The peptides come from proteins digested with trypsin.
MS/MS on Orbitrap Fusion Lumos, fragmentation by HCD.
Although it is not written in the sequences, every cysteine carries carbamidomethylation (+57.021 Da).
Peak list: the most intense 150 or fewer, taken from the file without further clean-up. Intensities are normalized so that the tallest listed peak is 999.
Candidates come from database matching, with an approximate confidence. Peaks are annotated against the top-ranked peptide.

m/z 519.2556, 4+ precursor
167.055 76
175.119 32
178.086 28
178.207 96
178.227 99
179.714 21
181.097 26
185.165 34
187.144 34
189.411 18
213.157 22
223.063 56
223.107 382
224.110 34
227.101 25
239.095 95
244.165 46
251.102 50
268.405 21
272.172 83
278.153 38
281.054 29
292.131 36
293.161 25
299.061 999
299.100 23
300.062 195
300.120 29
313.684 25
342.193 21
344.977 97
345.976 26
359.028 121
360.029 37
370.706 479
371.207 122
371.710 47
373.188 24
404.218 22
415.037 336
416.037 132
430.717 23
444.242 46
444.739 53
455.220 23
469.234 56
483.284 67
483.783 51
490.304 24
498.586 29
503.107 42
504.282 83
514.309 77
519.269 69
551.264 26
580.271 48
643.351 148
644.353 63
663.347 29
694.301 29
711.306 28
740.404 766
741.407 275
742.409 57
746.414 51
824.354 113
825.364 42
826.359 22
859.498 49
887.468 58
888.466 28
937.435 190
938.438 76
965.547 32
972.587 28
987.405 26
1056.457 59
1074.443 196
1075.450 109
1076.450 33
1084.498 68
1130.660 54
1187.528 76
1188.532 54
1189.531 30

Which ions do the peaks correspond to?
y(1) +R (175.119), y(2) +P (272.172), y(3) +K[GG] (514.309), y(4) +E (643.351), y(5) +P (740.404), y(5)++ (370.706), y(6) +F (887.468), y(6)++ (444.242), b(2) +SY (251.102), b(10) (1074.443), b(11) +L (1187.528), a(2) (223.107), a(2) isotope (224.110), y(5)++ isotope (371.207), y(5)++ 2nd isotope (371.710), y(4) isotope (644.353), y(5) isotope (741.407), y(5) 2nd isotope (742.409), y(6) isotope (888.466), b(10) isotope (1075.450), b(10) 2nd isotope (1076.450), b(11) isotope (1188.532), b(11) 2nd isotope (1189.531)

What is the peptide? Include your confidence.
1. SYGQDHLDTGLFPEK[GG]PR - firm, 99%

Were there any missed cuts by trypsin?
No, none.

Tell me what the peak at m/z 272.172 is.
m/z 272.172 represents y(2), namely the last 2 residues (PR), charge 1+.

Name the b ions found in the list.
b2, b10 and b11.

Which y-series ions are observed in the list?
y1, y2, y3, y4, y5 and y6.